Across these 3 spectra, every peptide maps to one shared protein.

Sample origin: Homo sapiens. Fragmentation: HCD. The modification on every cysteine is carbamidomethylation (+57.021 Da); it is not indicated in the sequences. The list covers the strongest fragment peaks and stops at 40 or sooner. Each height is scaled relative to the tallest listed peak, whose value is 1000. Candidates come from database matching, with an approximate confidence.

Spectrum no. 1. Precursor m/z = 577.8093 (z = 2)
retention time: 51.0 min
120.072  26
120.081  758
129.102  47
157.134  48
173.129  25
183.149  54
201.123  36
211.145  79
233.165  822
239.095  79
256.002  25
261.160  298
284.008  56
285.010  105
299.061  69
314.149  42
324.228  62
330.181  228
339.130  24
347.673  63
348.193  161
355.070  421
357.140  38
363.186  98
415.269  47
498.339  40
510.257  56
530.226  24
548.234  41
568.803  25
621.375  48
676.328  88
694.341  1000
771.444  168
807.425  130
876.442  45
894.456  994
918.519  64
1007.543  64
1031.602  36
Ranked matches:
1. FLSLPSFSEK (prob. 99%)
Interpreted peaks:
120.072  26 ?
120.081  758 imm. F
129.102  47 y1-H2O+
157.134  48 ?
173.129  25 LS-CO internal
183.149  54 LP-CO internal
201.123  36 LS internal
211.145  79 LP internal
233.165  822 a2+
239.095  79 ?
256.002  25 ?
261.160  298 b2+
284.008  56 ?
285.010  105 ?
299.061  69 ?
314.149  42 ?
324.228  62 ?
330.181  228 b3-H2O+
339.130  24 ?
347.673  63 y6++
348.193  161 b3+
355.070  421 ?
357.140  38 ?
363.186  98 y3+
415.269  47 ?
498.339  40 ?
510.257  56 y4+
530.226  24 ?
548.234  41 PSFSE internal
568.803  25 precursor-H2O++
621.375  48 ?
676.328  88 y6-H2O+
694.341  1000 y6+
771.444  168 ?
807.425  130 y7+
876.442  45 y8-H2O+
894.456  994 y8+
918.519  64 ?
1007.543  64 y9+
1031.602  36 ?

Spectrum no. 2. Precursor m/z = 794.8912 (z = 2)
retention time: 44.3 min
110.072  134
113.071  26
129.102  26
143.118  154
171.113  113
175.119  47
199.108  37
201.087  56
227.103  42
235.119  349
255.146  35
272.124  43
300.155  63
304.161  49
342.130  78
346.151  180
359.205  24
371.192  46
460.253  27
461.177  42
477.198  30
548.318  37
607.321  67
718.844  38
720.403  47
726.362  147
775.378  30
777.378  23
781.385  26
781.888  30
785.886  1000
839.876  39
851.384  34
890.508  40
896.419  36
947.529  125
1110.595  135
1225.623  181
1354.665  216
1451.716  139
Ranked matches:
1. HPEDYGGLIFTSPR (prob. 99%)
Interpreted peaks:
110.072  134 imm. H
113.071  26 ?
129.102  26 ?
143.118  154 GL-CO internal
171.113  113 GL internal
175.119  47 y1+
199.108  37 PE-CO internal
201.087  56 ?
227.103  42 PE internal
235.119  349 b2+
255.146  35 y2-NH3+
272.124  43 ?
300.155  63 ?
304.161  49 ?
342.130  78 PED internal
346.151  180 b3-H2O+
359.205  24 y3+
371.192  46 ?
460.253  27 y4+
461.177  42 b4-H2O+
477.198  30 ?
548.318  37 ?
607.321  67 y5+
718.844  38 ?
720.403  47 y6+
726.362  147 y13++
775.378  30 ?
777.378  23 ?
781.385  26 ?
781.888  30 ?
785.886  1000 precursor-H2O++
839.876  39 ?
851.384  34 ?
890.508  40 y8+
896.419  36 ?
947.529  125 y9+
1110.595  135 y10+
1225.623  181 y11+
1354.665  216 y12+
1451.716  139 y13+

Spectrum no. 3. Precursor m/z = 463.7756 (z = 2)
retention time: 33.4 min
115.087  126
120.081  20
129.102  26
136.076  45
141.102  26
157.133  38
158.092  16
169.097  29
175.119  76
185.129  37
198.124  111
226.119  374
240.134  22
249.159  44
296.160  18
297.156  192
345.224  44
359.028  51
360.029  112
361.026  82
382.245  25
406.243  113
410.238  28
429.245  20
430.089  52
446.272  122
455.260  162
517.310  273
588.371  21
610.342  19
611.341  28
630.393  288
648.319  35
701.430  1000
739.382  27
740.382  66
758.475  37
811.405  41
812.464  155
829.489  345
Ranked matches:
1. PQALATGIR (prob. 99%)
Interpreted peaks:
115.087  126 ?
120.081  20 ?
129.102  26 ?
136.076  45 ?
141.102  26 ?
157.133  38 AL-CO internal
158.092  16 y1-NH3+
169.097  29 ?
175.119  76 y1+
185.129  37 AL internal
198.124  111 a2+
226.119  374 b2+
240.134  22 ?
249.159  44 ?
296.160  18 ?
297.156  192 b3+
345.224  44 y3+
359.028  51 ?
360.029  112 ?
361.026  82 ?
382.245  25 a4+
406.243  113 y8-H2O++
410.238  28 b4+
429.245  20 y4-NH3+
430.089  52 ?
446.272  122 y4+
455.260  162 precursor-NH3++
517.310  273 y5+
588.371  21 ?
610.342  19 ?
611.341  28 ?
630.393  288 y6+
648.319  35 ?
701.430  1000 y7+
739.382  27 ?
740.382  66 ?
758.475  37 ?
811.405  41 ?
812.464  155 y8-NH3+
829.489  345 y8+

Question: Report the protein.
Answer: Uroporphyrinogen-III synthase (Mgu, P10746).

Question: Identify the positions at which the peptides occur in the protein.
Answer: FLSLPSFSEK (40-49), HPEDYGGLIFTSPR (52-65), PQALATGIR (248-256).

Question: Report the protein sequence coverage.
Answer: Out of 265 residues, 33; that is 12%.